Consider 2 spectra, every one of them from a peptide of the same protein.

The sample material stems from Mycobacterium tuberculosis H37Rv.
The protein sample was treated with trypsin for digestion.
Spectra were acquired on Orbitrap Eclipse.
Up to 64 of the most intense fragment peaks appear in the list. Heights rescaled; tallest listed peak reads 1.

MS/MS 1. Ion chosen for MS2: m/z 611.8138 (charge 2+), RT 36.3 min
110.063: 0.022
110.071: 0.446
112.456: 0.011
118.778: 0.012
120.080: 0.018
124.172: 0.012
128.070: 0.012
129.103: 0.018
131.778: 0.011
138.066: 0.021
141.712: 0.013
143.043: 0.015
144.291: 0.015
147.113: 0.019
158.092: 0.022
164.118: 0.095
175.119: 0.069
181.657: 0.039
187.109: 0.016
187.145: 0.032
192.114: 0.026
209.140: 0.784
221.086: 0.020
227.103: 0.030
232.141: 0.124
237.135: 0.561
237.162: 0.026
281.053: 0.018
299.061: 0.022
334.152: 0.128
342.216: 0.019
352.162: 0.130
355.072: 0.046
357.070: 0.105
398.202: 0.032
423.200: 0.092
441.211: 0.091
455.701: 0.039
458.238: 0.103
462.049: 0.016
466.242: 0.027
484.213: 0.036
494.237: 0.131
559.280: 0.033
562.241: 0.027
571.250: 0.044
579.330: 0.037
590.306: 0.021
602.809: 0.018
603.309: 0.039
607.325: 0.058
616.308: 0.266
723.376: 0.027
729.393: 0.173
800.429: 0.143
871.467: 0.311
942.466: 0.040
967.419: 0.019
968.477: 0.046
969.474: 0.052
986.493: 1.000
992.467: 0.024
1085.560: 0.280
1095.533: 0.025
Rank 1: HVDAAIGTPEGR
Confidence: 99%
Fragment annotation:
* 110.071 = imm(H)
* 158.092 = y1-NH3
* 175.119 = y1
* 209.140 = a2
* 227.103 = int(PE)
* 232.141 = y2
* 237.135 = b2
* 334.152 = b3-H2O
* 352.162 = b3
* 423.200 = b4
* 441.211 = y4-NH3
* 458.238 = y4
* 466.242 = a5
* 494.237 = b5
* 559.280 = y5
* 579.330 = a6
* 602.809 = parent-H2O^2
* 607.325 = b6
* 616.308 = y6
* 729.393 = y7
* 800.429 = y8
* 871.467 = y9
* 968.477 = y10-H2O
* 969.474 = y10-NH3
* 986.493 = y10
* 1085.560 = y11

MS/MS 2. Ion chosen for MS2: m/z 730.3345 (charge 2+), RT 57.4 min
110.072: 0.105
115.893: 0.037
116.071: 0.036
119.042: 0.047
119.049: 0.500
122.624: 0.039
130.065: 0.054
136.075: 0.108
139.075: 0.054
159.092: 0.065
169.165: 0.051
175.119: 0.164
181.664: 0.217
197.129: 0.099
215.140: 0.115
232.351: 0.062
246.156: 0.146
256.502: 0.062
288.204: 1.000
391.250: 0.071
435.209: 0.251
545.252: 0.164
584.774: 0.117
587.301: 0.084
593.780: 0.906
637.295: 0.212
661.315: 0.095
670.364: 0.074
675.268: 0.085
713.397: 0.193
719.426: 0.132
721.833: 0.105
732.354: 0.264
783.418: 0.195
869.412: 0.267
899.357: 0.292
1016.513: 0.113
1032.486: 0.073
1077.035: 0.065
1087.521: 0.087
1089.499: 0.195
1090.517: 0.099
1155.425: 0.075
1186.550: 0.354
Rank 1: WSPGYHAEEDLR
Confidence: 99%
Fragment annotation:
* 110.072 = imm(H)
* 136.075 = imm(Y)
* 159.092 = imm(W)
* 175.119 = y1
* 288.204 = y2
* 435.209 = y7^2
* 545.252 = y9^2
* 584.774 = y10-H2O^2
* 593.780 = y10^2
* 637.295 = y11^2
* 661.315 = y5
* 732.354 = y6
* 869.412 = y7
* 1089.499 = y9
* 1186.550 = y10

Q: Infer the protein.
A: Probable epoxide hydrolase EphC (Epoxide hydratase) (ephC, O06576).

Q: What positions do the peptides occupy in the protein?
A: WSPGYHAEEDLR (199-210), HVDAAIGTPEGR (211-222).

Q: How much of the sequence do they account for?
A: The protein has 316 residues and they cover 24 of them (8%).